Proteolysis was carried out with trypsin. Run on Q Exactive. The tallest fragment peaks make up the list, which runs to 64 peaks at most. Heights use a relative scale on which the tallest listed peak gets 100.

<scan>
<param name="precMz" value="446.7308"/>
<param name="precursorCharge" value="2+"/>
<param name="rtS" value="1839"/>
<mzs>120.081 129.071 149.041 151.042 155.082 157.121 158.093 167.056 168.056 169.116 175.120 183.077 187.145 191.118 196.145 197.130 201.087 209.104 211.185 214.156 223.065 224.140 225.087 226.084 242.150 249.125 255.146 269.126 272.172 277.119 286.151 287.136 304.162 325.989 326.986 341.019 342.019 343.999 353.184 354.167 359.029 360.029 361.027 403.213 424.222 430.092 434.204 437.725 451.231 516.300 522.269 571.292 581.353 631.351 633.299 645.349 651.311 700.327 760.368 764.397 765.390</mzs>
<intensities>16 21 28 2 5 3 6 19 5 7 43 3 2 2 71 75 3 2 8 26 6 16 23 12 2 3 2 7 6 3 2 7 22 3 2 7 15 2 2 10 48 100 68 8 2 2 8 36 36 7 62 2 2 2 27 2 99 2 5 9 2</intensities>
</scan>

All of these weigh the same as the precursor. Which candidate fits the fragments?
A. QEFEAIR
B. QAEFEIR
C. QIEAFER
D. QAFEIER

Selected: C, QIEAFER. Matched b and y ions by option: 2 for A, 2 for B, 7 for C and 3 for D.

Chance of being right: 99%
Fragment ions:
ion	m/z
y1	175.120
y2	304.162
y3	451.231
y4	522.269
y5	651.311
y6	764.397
b2	242.150
y1-NH3	158.093
y2-H2O	286.151
y2-NH3	287.136
y3-NH3	434.204
y5-H2O	633.299
b2-H2O	224.140
b3-H2O	353.184
b3-NH3	354.167
b4-H2O	424.222
b5-H2O	571.292
b6-H2O	700.327
a2	214.156
precursor-H2O^2	437.725
int EA-H2O	183.077
int EA	201.087
int FE-CO	249.125
int FE	277.119
imm(F)	120.081